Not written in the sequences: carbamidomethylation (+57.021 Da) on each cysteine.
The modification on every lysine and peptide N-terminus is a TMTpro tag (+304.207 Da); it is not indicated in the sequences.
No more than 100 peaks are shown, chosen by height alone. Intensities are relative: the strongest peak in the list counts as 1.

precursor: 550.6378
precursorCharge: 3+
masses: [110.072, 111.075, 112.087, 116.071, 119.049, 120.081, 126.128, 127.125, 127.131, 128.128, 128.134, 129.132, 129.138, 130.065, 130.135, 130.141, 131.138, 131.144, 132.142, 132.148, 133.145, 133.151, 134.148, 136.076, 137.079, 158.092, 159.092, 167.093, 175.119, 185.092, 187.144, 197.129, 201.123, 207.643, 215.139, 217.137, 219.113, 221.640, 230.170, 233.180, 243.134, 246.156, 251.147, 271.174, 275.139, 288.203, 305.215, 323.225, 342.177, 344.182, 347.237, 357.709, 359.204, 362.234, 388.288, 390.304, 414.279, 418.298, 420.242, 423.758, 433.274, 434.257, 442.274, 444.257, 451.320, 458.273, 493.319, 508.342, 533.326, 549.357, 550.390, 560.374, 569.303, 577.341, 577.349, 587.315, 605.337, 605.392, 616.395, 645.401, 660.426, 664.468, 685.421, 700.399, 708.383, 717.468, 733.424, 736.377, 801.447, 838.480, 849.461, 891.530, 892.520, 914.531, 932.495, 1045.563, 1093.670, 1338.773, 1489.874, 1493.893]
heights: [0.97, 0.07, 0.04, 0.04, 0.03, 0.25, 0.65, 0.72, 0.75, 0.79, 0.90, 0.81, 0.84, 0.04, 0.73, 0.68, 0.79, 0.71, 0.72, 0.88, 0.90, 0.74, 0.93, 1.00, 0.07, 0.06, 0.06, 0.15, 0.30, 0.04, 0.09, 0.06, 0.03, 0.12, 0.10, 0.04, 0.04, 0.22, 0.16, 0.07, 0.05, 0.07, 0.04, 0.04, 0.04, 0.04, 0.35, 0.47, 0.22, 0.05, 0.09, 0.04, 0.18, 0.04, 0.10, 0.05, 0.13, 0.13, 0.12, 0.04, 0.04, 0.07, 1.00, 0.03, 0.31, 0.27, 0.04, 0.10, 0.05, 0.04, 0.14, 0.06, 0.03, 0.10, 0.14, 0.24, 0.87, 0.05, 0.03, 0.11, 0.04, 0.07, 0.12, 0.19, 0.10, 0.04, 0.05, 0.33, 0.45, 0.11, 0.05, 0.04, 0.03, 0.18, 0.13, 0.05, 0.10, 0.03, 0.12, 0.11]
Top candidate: HYMITLEVPSR (very high, 99%)
Molecular formula: C68[13C]7H121N17[15N]2O20S; Share of listed intensity explained: 82%; Cleavages seen: 9 of 10; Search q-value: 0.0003; Protein: Mitochondrial chaperone BCS1 (LOC103059046, A0A9F5N4Y0); Position in protein: 46-56
Peak assignments: 110.072: H immonium; 111.075: H immonium 13C; 112.087: R-17 immonium; 126.128: reporter; 127.125: reporter; 127.131: reporter; 128.128: reporter; 128.134: reporter; 129.132: reporter; 129.138: reporter; 130.135: reporter; 130.141: reporter; 131.138: reporter; 131.144: reporter; 132.142: reporter; 132.148: reporter; 133.145: reporter; 133.151: reporter; 134.148: reporter; 136.076: Y immonium; 137.079: Y immonium 13C; 158.092: y1-17; 175.119: y1; 185.092: int(PS); 187.144: int(IT-28); 197.129: int(VP); 215.139: int(IT); 221.640: b1^2+; 243.134: int(LE); 305.215: whole tag; 342.177: y3-17; 344.182: int(TLE); 359.204: y3; 414.279: a1; 442.274: b1; 458.273: y4; 569.303: y5-18; 577.341: a2; 587.315: y5; 605.337: b2; 700.399: y6; 708.383: a3; 736.377: b3; 801.447: y7; 849.461: b4; 914.531: y8; 932.495: b5-18; 1045.563: y9

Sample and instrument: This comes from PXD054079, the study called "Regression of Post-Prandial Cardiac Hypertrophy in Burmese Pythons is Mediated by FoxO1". Source organism: Python bivittatus. Experimental condition: material: heart ventricle tissue; mixed: pooled feeding timepoints (TMT multiplex). Enzyme used for proteolysis: trypsin. Instrument used: Q Exactive HF-X. Where isotope peaks gave a fragment's charge, it was converted to its singly charged m/z.